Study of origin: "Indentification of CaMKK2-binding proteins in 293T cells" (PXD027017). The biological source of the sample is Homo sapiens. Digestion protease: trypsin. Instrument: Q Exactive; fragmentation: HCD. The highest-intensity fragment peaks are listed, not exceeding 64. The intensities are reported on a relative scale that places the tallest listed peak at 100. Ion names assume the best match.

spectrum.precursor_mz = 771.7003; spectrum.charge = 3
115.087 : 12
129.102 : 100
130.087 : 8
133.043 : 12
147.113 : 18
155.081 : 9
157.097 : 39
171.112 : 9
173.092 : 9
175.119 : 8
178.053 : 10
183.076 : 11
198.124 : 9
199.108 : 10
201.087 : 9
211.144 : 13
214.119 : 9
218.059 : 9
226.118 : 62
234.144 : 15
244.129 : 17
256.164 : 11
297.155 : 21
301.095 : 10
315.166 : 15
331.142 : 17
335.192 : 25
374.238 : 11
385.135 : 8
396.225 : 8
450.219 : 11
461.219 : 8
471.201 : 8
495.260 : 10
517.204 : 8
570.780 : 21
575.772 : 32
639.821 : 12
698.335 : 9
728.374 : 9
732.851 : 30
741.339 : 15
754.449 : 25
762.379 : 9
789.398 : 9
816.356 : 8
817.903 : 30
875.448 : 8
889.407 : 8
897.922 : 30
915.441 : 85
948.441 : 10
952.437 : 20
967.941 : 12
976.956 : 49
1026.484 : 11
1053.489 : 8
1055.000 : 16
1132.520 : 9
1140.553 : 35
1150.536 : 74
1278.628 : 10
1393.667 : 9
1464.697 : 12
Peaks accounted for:
y1 +K: 147.113
y2 +S: 234.144
y3 +T: 335.192
y4 +D: 450.219
y6 +YQ: 741.339
b2 +VG: 157.097
b3 +V: 256.164
y1-NH3: 130.087
y8-H2O: 952.437
b5-H2O: 396.225
a2: 129.102
internal-GVG: 214.119
internal-ADK: 315.166
internal-C[Carbamidomethyl]GI: 331.142
imm(C(cam)): 133.043
ID: VGVGTC[Carbamidomethyl]GIADKPM[Carbamidomethyl]TQYQDTSK
Posterior probability: 15%
Alternative assignments: VGVGTC[Carbamidomethyl]GIADK[Carbamidomethyl]PMTQYQDTSK, 10%; VGVGTC[Carbamidomethyl]GIAD[Carbamidomethyl]KPMTQYQDTSK, 10%